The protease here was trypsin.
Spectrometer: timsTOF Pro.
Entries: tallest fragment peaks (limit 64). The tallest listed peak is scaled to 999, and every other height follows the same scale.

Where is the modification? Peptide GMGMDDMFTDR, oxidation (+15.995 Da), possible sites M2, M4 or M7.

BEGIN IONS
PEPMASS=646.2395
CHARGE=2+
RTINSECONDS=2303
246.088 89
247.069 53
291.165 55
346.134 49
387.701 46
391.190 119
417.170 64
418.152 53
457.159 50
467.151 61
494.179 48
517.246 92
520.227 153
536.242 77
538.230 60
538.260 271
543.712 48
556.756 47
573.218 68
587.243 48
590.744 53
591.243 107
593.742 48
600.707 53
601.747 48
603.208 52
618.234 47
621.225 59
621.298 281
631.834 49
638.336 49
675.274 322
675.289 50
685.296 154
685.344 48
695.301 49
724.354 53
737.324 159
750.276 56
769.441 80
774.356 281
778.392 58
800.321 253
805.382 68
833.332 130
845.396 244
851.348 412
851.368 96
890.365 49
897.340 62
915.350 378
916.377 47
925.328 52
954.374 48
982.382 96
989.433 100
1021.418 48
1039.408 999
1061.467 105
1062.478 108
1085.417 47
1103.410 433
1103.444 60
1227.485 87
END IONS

The position is M7, as in GMGMDDM(ox)FTDR. On the basis of y5 at 685.296, y6 at 800.321 and y7 at 915.350, the site that fits is M7, not M4. y6 at 800.321, y7 at 915.350 and y9 at 1103.410: consistent with M7, not with M2.

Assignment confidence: 0.99
Ions assigned:
b3	246.09
y3	391.19
y4	538.26
y5-CH4SO	621.30
y5	685.30
y6	800.32
y7-CH4SO	851.35
y7-H2O	897.34
y7	915.35
y9-CH4SO	1039.41
y9	1103.41